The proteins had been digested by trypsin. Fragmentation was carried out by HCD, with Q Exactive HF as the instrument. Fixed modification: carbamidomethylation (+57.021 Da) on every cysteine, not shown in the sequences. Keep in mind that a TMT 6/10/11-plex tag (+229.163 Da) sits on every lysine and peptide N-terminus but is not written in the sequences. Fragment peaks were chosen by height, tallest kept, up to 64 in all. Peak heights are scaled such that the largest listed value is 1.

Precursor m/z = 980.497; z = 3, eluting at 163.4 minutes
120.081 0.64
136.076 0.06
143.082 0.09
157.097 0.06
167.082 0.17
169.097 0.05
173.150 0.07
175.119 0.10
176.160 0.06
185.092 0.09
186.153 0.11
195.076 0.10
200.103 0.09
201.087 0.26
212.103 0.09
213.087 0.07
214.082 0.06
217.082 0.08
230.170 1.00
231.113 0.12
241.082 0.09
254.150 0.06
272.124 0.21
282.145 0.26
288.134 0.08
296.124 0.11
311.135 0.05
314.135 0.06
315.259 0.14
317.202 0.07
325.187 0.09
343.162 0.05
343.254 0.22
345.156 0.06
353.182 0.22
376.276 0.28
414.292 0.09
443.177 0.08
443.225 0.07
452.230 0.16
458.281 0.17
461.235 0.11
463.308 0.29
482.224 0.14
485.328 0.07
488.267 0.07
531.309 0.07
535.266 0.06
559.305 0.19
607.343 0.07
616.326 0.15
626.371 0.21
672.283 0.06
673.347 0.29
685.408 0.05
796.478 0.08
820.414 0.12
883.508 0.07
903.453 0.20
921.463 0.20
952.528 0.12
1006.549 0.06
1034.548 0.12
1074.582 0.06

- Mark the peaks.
  120.08 (imm F), 136.08 (imm Y), 230.17 (cleaved tag), 296.12 (internal PSE-H2O), 314.14 (internal PSE), 317.20 (b1), 376.28 (y1), 443.18 (internal PSEE), 463.31 (y2), 488.27 (b3), 531.31 (a4), 559.31 (b4), 616.33 (b5), 626.37 (y3), 673.35 (b6), 796.48 (y5), 820.41 (b7), 883.51 (y6), 903.45 (b8-H2O), 921.46 (b8), 952.53 (y7-H2O), 1006.55 (a9), 1034.55 (b9)

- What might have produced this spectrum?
  1. SNGAGGFTLFAPSEEQM[Oxidation]SSGLYSK, fairly high

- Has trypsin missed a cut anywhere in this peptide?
  It has none.

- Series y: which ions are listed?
  y1, y2, y3, y5 and y6.

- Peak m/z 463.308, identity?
  Assignment for m/z 463.308: y2, i.e. the last 2 residues (SK), charge 1+.

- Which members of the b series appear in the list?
  b1, b3, b4, b5, b6, b7, b8 and b9.